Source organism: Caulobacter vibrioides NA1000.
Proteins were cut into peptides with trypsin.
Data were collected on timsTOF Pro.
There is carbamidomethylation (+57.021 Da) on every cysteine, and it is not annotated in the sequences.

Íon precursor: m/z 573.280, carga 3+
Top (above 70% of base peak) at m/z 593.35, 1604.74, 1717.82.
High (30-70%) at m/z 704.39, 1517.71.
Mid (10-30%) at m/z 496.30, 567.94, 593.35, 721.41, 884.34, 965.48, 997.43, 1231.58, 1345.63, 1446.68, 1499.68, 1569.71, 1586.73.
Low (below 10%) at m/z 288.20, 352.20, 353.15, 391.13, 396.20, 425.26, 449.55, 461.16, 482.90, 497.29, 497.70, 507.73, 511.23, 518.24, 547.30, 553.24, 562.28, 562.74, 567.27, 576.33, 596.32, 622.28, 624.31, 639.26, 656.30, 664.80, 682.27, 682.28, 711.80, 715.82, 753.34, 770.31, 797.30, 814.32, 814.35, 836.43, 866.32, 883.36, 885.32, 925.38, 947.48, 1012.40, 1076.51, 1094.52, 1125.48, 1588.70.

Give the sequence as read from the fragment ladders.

A precursor at m/z 573.280 with charge 3+ means a neutral mass of 1716.818 Da.

The y series goes from the C-terminus, and its starting value is water plus a proton (19.018):
y2 288.20: +269.18 = a gap that fits L/I + R (order open)
y3 425.26: +137.06 = H
y4 496.30: +71.04 = A
y5 593.35: +97.05 = P
y6 721.41: +128.06 = Q
y7 836.43: +115.02 = D
y8 965.48: +129.05 = E
y9 1094.52: +129.04 = E
y10 1231.58: +137.06 = H
y11 1345.63: +114.05 = N
y12 1446.68: +101.05 = T
y13 1517.71: +71.03 = A
y14 1604.74: +87.03 = S
Going from the last y ion to the whole peptide (MH+): 113.09 = L/I

b series, read from the N-terminus, starting from a proton (1.007):
b(n) 624.31: +623.30 = a stretch of undetermined residues
b(n) 997.43: +373.12 = a stretch of undetermined residues
b(n) 1125.48: +128.05 = Q

That gives LSATNHEEDQPAH(269.18 Da); these steps do not settle the rest. Each L may be isoleucine.

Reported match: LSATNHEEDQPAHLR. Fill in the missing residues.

Gap 269.18 -> LR (269.185)
Total: 1716.818 Da calculated, 1716.818 Da from the precursor.

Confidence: 0.99
Assigned peaks:
- 288.20: y2
- 425.26: y3
- 482.90: y12^3
- 496.30: y4
- 567.27: p-H2O^3
- 576.33: y5-NH3
- 593.35: y5
- 624.31: b6
- 664.80: y11-NH3^2
- 704.39: y6-NH3
- 715.82: b13^2
- 721.41: y6
- 836.43: y7
- 947.48: y8-H2O
- 965.48: y8
- 997.43: b9
- 1076.51: y9-H2O
- 1094.52: y9
- 1125.48: b10
- 1231.58: y10
- 1345.63: y11
- 1446.68: y12
- 1499.68: y13-H2O
- 1517.71: y13
- 1586.73: y14-H2O
- 1604.74: y14
- 1717.82: p